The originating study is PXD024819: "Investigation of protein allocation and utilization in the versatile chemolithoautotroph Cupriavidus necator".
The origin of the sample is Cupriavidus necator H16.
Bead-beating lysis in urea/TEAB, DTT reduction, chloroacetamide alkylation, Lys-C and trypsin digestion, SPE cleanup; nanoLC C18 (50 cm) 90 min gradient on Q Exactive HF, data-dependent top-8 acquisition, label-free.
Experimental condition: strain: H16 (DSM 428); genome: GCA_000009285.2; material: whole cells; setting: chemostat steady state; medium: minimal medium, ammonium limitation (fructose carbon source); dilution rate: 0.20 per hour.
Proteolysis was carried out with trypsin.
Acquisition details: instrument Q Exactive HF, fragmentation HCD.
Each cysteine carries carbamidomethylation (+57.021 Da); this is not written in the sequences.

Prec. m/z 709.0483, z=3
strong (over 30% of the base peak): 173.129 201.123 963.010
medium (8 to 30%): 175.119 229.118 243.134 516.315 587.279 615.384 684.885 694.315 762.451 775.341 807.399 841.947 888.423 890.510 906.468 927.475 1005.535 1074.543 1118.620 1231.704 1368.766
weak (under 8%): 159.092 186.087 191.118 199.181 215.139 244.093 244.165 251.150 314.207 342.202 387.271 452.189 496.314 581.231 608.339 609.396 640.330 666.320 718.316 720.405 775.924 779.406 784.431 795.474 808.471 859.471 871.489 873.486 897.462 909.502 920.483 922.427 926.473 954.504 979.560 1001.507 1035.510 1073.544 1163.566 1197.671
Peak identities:
173.129  a2
175.119  y1
201.123  b2
215.139  internal-LE-28
229.118  internal-LD
243.134  internal-LE
244.093  internal-DQ
251.150  internal-HI
314.207  b3
342.202  internal-ILD
387.271  y3
452.189  internal-DQAH
516.315  y4
615.384  y5
684.885  y11(2+)
720.405  y12(2+)
762.451  y6
775.924  y13-17(2+)
784.431  y13(2+)
841.947  y14(2+)
873.486  y7-17
890.510  y7
897.462  y15-18(2+)
906.468  y15(2+)
926.473  b16(2+)
954.504  y16-17(2+)
963.010  y16(2+)
1005.535  y8
1118.620  y9
1231.704  y10
1368.766  y11
Ranked matches: {"SLLEDQAHILDQFVELVR": "99%"}
Modifications: none | Molecular formula: C95H153N25O30 | Calculated mass: 2124.1215 Da | Bonds covered: 16 of 17 | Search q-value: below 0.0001 | Source protein: Nuclease SbcCD subunit D (sbcD, Q0K4S8) | Taxon: Cupriavidus necator